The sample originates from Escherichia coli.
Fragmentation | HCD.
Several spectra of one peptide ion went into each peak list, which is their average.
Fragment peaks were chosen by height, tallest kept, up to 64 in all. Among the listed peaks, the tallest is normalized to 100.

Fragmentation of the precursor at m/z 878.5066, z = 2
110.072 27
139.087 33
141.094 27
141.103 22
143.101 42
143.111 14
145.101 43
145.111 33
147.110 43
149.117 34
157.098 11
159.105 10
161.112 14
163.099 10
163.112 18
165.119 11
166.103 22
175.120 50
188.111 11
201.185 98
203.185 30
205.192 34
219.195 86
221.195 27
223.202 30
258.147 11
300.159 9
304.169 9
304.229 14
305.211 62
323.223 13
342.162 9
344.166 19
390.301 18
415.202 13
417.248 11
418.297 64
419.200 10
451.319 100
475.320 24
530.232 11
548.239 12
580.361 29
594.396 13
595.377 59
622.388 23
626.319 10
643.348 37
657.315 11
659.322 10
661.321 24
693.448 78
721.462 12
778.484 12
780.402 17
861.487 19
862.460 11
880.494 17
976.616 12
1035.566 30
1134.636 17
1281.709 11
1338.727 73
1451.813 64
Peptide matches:
1) (itraq8)-IGFVGVVHPELER (0.99)
Mods: an iTRAQ 8-plex tag on the N-terminus | Chemical formula: C74[13C]7H130N21[15N]O21
Interpreted peaks: 110.072 [imm(H)], 175.120 [y1], 304.169 [y2], 305.211 [intact tag], 390.301 [a1], 417.248 [y3], 418.297 [b1], 475.320 [b2], 594.396 [a3], 622.388 [b3], 626.319 [y5-NH3], 643.348 [y5], 721.462 [b4], 778.484 [b5], 780.402 [y6], 862.460 [y7-NH3], 976.616 [b7], 1035.566 [y9], 1134.636 [y10], 1281.709 [y11], 1338.727 [y12]